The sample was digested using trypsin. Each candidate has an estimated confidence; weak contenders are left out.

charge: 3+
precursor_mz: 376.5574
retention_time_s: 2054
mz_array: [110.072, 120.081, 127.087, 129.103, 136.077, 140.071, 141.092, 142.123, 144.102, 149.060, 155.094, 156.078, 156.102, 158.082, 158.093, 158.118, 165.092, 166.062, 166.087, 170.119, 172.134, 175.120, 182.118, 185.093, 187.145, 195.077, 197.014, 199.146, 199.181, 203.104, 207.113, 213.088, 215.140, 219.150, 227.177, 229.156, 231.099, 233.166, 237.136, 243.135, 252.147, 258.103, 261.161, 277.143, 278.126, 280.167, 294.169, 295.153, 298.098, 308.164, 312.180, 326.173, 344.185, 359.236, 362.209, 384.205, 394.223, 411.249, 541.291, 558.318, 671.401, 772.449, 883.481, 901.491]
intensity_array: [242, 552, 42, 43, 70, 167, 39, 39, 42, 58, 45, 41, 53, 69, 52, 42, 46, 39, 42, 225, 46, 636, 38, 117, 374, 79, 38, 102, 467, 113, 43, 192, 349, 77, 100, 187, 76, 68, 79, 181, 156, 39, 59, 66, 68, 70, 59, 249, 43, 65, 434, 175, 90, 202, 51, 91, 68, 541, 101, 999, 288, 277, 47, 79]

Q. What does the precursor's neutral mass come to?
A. 1126.650 Da, found by subtracting 1.00728 from the m/z and multiplying the difference by 3.

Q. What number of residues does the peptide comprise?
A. Residues: 9.

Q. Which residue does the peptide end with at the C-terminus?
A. Arginine, symbol R.

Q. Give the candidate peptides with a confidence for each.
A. LLETIFVHR
Probability: 99%

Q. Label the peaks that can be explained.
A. y1 175.120 | y2 312.180 | y3 411.249 | y4 558.318 | y5 671.401 | y6 772.449 | y7 901.491 | b2 227.177 | y1-NH3 158.093 | y2-H2O 294.169 | y2-NH3 295.153 | y3-NH3 394.223 | y4-NH3 541.291 | y7-H2O 883.481 | a2 199.181 | internal TI-CO 187.145 | internal ET-CO 203.104 | internal ET-H2O 213.088 | internal TI 215.140 | internal ET 231.099 | internal IF-CO 233.166 | internal VH 237.136 | internal LE 243.135 | internal IF 261.161 | internal LET-H2O 326.173 | internal LET 344.185 | internal TIF 362.209 | internal FVH 384.205 | immonium H 110.072 | immonium F 120.081

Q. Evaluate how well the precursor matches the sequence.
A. The calculated m/z equals 376.5572; accordingly, the error equals +0.4 ppm.

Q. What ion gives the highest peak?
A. Ion: y4. m/z: 558.318. Corresponds to the last 4 residues (FVHR), charge 1+.

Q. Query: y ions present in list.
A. y1, y2, y3, y4, y5, y6 and y7.